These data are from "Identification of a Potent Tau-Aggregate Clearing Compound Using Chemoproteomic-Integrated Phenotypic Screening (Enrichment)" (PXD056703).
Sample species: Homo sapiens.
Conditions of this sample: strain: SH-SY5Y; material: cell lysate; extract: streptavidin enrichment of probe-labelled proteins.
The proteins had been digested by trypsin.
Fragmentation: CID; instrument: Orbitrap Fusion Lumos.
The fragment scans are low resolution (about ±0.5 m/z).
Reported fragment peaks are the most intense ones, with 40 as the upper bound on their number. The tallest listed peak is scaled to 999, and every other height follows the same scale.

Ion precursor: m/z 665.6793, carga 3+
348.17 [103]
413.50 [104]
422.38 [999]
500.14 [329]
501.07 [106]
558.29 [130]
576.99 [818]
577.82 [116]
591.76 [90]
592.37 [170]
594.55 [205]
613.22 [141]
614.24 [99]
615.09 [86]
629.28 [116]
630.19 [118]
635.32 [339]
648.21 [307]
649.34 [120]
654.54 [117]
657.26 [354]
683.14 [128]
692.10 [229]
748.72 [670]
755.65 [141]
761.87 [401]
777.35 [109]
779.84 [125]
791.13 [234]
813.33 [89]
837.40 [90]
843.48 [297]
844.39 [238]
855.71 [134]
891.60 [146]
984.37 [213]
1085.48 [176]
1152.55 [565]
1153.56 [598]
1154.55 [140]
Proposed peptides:
1. DVAEAK(tmt)PELSLLGDGDH, probability 0.99
Formula: C83[13C]4H140N21[15N]O31 | Explained intensity: 57% | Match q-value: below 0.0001 | Source protein: Isoamyl acetate-hydrolyzing esterase 1 homolog (IAH1, Q2TAA2) | Protein positions: 232-248 | Organism: Homo sapiens | Residues whose order the peaks leave open: D1-V2, P7-L9, D14-H17
Identified fragments:
- 422.38: b6++
- 576.99: y11++
- 748.72: b12++
- 1152.55: y11
- 635.32: b10++
- 500.14: y5
- 843.48: b6
- 791.13: y13++
- 692.10: b11++
- 594.55: y15+++
- 613.22: y6
- 755.65: y12++
- 855.71: y14++
- 777.35: b13++
- 501.07: y5 13C
- 591.76: b9++
- 813.33: y8